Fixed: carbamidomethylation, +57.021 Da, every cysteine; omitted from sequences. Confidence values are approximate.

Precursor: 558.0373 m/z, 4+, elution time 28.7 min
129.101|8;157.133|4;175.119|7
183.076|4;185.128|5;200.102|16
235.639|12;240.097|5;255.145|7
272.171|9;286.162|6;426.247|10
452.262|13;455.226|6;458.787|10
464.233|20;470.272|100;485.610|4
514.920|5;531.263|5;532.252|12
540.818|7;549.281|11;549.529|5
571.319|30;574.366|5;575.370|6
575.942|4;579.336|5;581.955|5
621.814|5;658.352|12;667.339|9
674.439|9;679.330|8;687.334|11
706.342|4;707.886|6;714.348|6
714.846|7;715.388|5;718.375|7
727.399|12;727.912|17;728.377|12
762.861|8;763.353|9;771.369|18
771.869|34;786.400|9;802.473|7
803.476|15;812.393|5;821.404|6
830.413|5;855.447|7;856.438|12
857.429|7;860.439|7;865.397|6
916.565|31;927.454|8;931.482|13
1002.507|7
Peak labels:
- y_1 +R, 175.12
- y_2 +P, 272.17
- y_4 +PT, 470.27
- y_4(2+), 235.64
- y_5 +T, 571.32
- y_5(2+), 286.16
- y_13(2+), 714.35
- y_19(2+), 1002.51
- b_5, 549.28
- y_2-NH3, 255.15
- y_4-H2O, 452.26
- b_5-H2O, 531.26
- b_5-NH3, 532.25
- b_7-H2O, 727.40
- b_7-NH3, 728.38
- b_9-H2O, 855.45
- b_9-NH3, 856.44
- b_12-NH3(2+), 621.81
- b_13-NH3(2+), 679.33
- b_14-NH3(2+), 714.85
- b_15-H2O(2+), 771.37
- b_15-NH3(2+), 771.87
- b_16-NH3(2+), 821.40
Best candidate: QPVHSPVGAKEEDANVTPTPR
Confidence: probable
Also possible: none found
Formula: C95H153N29O33
Share of listed intensity explained: 50%
Backbone bonds with an ion: 7 of 20
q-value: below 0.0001
Protein match: GYF domain-containing protein (TGME49_298610, A0A125YK80)
Measured neutral mass: 2228.120 Da

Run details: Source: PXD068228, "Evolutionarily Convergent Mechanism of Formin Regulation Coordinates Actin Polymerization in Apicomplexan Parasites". Derived from Toxoplasma gondii ME49. Sample conditions: strain: ME49; extract: in-gel tryptic digest. Cleaved with trypsin. MS/MS acquired on Orbitrap Eclipse.